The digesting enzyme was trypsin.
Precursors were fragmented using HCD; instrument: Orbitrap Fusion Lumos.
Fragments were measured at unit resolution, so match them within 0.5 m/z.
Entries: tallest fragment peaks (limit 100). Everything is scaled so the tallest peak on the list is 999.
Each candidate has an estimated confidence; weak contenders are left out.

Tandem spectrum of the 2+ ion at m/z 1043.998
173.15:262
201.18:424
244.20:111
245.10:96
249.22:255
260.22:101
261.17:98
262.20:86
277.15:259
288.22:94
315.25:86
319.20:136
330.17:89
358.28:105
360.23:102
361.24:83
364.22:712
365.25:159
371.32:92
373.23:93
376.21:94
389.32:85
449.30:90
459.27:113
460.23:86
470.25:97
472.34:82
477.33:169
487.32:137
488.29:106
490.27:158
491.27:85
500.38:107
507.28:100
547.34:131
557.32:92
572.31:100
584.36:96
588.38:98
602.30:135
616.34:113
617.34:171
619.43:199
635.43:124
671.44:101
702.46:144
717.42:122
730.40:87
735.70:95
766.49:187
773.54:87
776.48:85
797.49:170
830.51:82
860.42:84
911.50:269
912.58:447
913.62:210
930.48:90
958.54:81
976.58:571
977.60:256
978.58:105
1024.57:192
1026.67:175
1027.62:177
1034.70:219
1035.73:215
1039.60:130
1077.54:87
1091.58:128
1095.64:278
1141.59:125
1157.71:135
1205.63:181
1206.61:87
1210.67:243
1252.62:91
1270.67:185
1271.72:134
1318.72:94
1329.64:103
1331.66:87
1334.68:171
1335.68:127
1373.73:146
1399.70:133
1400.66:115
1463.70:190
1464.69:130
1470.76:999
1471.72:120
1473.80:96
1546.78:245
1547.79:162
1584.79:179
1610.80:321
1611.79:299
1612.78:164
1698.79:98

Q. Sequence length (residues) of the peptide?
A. A total of 17 residues.

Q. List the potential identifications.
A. TVYIFEENDPIM(+15.99)ETEIK
Est. probability: 0.99

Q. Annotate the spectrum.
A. 173.15 a2, 201.18 b2, 260.22 y2, 364.22 b3, 365.25 b3 M+1, 371.32 y3-18, 389.32 y3, 449.30 a4, 459.27 b4-18, 472.34 y4-18, 477.33 b4, 490.27 y4, 619.43 y5, 766.49 y6, 958.54 y8-18, 976.58 y8, 977.60 y8 M+1, 1091.58 y9, 1205.63 y10, 1206.61 y10 M+1, 1334.68 y11, 1335.68 y11 M+1, 1463.70 y12, 1464.69 y12 M+1, 1610.80 y13, 1611.79 y13 M+1, 1698.79 b14

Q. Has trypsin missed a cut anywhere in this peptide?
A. Missed cleavages: none.

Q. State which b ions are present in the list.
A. b2, b3, b4 and b14.

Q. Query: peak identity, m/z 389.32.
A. m/z 389.32 corresponds to y3, i.e. the last 3 residues (EIK), charge 1+.